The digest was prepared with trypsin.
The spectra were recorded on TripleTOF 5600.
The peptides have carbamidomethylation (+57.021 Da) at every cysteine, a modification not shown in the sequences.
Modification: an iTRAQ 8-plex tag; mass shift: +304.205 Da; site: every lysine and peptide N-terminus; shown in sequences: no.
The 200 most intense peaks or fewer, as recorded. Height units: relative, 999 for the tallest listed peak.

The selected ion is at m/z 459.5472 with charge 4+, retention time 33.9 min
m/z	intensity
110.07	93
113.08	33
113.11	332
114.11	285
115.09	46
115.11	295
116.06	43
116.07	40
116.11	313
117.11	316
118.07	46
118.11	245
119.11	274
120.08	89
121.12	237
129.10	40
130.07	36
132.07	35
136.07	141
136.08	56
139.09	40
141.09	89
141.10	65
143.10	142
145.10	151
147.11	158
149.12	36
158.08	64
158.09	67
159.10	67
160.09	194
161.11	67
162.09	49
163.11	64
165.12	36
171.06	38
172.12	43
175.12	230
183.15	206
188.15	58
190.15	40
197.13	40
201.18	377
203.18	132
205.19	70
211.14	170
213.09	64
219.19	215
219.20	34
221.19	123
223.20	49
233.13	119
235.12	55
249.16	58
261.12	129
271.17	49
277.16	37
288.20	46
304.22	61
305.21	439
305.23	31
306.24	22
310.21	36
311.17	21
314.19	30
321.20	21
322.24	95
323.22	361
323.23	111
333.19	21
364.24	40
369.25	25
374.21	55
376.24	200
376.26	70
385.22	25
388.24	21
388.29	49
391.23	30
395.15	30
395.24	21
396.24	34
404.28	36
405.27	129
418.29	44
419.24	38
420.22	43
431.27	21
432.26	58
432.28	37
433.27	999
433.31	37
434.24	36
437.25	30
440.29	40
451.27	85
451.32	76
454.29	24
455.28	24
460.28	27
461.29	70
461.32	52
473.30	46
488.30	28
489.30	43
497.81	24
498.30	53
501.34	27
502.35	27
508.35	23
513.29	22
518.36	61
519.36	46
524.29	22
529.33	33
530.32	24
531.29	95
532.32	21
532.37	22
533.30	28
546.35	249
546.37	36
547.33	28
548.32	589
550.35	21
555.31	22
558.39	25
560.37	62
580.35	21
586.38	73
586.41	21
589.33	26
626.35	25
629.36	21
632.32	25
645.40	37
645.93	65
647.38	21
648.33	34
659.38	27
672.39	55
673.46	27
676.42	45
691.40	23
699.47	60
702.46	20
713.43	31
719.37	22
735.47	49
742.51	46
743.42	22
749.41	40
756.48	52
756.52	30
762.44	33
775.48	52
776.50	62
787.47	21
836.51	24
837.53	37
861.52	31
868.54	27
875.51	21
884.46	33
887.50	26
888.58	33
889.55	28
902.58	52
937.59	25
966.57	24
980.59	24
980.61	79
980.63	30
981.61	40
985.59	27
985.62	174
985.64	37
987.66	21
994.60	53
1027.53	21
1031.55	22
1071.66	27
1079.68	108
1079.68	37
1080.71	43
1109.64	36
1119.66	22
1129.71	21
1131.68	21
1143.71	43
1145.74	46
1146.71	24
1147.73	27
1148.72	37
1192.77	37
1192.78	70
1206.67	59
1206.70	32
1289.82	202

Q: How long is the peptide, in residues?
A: 10 residues.

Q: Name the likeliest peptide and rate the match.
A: QLPLVKPYLR - 0.99

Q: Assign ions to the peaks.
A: 175.12 y1 +R | 288.20 y2 +L | 451.27 y3 +Y | 548.32 y4 +P | 980.61 y5 +K | 1079.68 y6 +V | 1192.77 y7 +L | 1289.82 y8 +P | 433.27 b1 +Q | 546.35 b2 +L | 756.48 b4 +PL | 158.09 y1-NH3 | 271.17 y2-NH3 | 434.24 y3-NH3 | 531.29 y4-NH3 | 529.33 b2-NH3 | 837.53 b5-H2O | 405.27 a1 | 518.36 a2 | 310.21 internal PLV | 374.21 internal PYL | 742.51 internal PLVK | 136.07 Y immonium | 113.11 reporter ion | 114.11 reporter ion | 115.11 reporter ion | 116.11 reporter ion | 117.11 reporter ion | 118.11 reporter ion | 119.11 reporter ion | 121.12 reporter ion | 981.61 y5 13C